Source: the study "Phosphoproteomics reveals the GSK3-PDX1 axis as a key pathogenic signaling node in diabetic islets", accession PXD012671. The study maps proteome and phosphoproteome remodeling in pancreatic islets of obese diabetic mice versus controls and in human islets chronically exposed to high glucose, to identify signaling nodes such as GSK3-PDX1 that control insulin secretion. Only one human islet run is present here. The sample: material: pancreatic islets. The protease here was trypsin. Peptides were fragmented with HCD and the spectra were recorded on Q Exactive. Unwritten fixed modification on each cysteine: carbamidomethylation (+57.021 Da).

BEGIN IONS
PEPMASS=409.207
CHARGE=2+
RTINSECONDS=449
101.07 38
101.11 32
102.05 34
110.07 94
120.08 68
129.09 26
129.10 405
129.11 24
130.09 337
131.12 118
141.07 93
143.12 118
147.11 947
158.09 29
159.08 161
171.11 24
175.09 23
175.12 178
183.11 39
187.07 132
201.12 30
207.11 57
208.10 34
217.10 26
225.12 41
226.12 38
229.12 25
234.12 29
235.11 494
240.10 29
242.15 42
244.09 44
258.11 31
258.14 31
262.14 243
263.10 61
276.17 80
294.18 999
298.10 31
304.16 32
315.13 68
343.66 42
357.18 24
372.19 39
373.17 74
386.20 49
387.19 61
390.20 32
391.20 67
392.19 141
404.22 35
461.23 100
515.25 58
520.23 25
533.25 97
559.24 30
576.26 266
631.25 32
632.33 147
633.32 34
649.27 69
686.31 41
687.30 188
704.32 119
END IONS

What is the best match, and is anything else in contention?
IQDAQDK
How sure: confident, 99%

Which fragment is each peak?
immonium Q (101.07); immonium K (101.11); y1-18 (129.10); y1-17 (130.09); y1 (147.11); b2-17 (225.12); b2 (242.15); y2 (262.14); int(QDA) (315.13); y6-18^2 (343.66); b3 (357.18); y3-18 (372.19); y3-17 (373.17); y3 (390.20); y4 (461.23); y5-17 (559.24); y5 (576.26); y6-18 (686.31); y6-17 (687.30); y6 (704.32)

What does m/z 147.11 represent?
m/z 147.11, ion y1, the last residue (K), charge 1+.

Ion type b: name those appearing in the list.
b2 and b3.

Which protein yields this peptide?
Perilipin-2 (PLIN2, Q99541, Homo sapiens), residues 274 to 280.